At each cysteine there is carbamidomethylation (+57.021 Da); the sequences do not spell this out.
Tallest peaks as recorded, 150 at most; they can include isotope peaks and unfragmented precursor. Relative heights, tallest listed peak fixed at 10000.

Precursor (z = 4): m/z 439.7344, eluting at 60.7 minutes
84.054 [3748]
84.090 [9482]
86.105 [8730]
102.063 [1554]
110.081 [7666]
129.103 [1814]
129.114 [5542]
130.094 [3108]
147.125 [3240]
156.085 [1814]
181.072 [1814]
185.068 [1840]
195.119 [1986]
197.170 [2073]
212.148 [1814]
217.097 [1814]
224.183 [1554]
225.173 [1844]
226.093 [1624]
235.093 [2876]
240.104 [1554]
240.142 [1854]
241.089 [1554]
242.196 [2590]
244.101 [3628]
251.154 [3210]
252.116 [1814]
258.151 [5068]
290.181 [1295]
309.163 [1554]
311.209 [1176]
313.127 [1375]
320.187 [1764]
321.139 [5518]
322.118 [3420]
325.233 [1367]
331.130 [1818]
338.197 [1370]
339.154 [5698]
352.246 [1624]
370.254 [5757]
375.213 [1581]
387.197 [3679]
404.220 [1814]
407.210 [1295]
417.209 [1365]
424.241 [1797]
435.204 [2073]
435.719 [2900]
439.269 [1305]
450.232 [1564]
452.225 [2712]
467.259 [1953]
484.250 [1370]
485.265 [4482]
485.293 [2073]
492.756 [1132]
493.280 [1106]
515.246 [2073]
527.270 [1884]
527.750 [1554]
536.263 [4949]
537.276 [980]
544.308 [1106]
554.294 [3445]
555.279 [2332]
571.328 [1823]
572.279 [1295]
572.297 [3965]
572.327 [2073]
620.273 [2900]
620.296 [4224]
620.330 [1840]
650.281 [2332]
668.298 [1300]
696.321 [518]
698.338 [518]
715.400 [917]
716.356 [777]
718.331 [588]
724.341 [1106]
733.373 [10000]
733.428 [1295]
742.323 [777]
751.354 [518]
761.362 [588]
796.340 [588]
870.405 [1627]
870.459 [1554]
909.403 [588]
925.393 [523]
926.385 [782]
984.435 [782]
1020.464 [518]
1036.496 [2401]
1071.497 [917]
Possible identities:
1) KLQDSISNHLSEQEK, firm
Mods: none; Monoisotopic mass: 1754.8799 Da; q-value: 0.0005; Measured neutral mass: 1754.908 Da; Order not shown by the fragments: K1-D4, S7-N8, S11-E12, Q13-E14
Assignments: 733.373 y(6), 536.263 y(9)++, 485.265 b(4), 620.296 y(5), 572.297 b(5), 554.294 b(5)-H2O, 435.719 y(7)++, 452.225 int ISNH, 555.279 b(5)-NH3, 515.246 y(4)-H2O, 467.259 b(4)-H2O, 129.103 y(1)-H2O, 404.220 y(3), 527.750 y(9)-NH3++, 544.308 a(5), 537.276 b(14)+++, 1071.497 y(9), 716.356 y(6)-NH3

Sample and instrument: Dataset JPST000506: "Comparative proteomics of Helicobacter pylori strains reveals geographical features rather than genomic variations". Sample conditions: organism: Helicobacter pylori. Proteins were digested with trypsin.